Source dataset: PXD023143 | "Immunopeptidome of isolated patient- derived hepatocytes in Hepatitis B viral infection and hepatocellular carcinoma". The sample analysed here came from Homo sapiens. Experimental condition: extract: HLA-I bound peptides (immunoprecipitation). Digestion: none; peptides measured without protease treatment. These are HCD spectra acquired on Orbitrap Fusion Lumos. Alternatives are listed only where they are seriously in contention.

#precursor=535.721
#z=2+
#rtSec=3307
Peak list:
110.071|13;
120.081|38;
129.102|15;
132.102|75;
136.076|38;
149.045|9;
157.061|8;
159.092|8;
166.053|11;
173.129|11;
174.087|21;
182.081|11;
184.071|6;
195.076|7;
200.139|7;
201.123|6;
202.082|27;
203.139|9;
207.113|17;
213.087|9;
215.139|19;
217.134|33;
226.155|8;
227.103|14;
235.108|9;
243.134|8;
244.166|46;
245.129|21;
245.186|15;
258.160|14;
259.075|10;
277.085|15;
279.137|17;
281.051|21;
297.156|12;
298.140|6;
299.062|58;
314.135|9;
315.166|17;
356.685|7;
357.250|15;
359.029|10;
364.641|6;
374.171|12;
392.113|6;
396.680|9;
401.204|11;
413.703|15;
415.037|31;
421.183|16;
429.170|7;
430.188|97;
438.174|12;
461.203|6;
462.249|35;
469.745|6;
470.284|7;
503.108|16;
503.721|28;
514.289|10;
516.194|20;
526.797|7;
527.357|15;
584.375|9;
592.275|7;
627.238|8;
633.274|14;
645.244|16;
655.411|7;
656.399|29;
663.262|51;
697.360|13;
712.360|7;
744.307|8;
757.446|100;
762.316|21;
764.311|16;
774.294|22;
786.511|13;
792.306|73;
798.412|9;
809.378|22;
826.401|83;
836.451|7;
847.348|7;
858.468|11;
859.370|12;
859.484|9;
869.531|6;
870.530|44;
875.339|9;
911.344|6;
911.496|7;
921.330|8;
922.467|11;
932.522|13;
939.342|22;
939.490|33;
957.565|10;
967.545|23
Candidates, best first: {"FPESSDEM[Oxidation]L": "99%"}
Modifications: oxidation on M8 | Molecular formula: C45H67N9O19S | Calculated mass: 1069.4274 Da | Matched intensity: 29% | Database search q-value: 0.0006 | Protein match: Cytochrome P450 1A2 (CYP1A2, P05177) | Position in protein: 209-217 | Species: Homo sapiens | Precursor neutral mass: 1069.427 Da
Fragment assignments:
| m/z | ion |
|---|---|
| 132.102 | y1 |
| 279.137 | y2 |
| 245.129 | b2 |
| 374.171 | b3 |
| 461.203 | b4 |
| 663.262 | b6 |
| 792.306 | b7 |
| 939.342 | b8 |
| 215.139 | y2-64 |
| 633.274 | y6-64 |
| 762.316 | y7-64 |
| 859.370 | y8-64 |
| 774.294 | b7-18 |
| 875.339 | b8-64 |
| 921.330 | b8-18 |
| 217.134 | a2 |
| 764.311 | a7 |
| 911.344 | a8 |
| 503.721 | precursor-64^2 |
| 314.135 | int PES |
| 392.113 | int DEM[Oxidation] |
| 516.194 | int PESSD |
| 120.081 | immonium F |